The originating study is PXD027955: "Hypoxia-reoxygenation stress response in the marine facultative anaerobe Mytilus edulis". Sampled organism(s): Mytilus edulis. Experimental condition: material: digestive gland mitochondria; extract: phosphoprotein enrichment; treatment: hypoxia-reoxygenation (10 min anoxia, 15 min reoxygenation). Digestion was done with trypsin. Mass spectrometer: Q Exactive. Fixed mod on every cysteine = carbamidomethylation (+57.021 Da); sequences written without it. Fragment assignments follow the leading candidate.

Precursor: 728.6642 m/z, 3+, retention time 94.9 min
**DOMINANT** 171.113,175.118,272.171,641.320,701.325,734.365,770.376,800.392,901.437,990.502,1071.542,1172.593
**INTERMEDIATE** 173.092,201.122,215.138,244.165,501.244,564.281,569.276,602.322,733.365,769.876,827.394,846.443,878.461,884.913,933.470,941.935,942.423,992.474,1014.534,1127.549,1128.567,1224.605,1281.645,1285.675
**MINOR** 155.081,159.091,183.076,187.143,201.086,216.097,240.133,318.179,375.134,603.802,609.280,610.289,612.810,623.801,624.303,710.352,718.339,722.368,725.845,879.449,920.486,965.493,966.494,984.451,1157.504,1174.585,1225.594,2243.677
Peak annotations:
175.118 → y1
602.322 → y5
733.365 → y6
846.443 → y7
933.470 → y8
990.502 → y9
1127.549 → y10
564.281 → y10^2
1224.605 → y11
612.810 → y11^2
1281.645 → y12
641.320 → y12^2
734.365 → y13^2
769.876 → y14^2
827.394 → y15^2
884.913 → y16^2
941.935 → y17^2
201.086 → b2
603.802 → y11-H2O^2
725.845 → y13-NH3^2
183.076 → b2-H2O
173.092 → a2
155.081 → int GP
201.122 → int SL
216.097 → int TN
375.134 → int MNE
159.091 → imm. W
770.376 → y14^2 isotope
Ranked matches:
- EATNDDAWGPHGSLMNEIAR (confidence 0.99)
Modifications: none; Error: +0.3 ppm; Share of listed intensity explained: 47%; Measured neutral mass: 2182.971 Da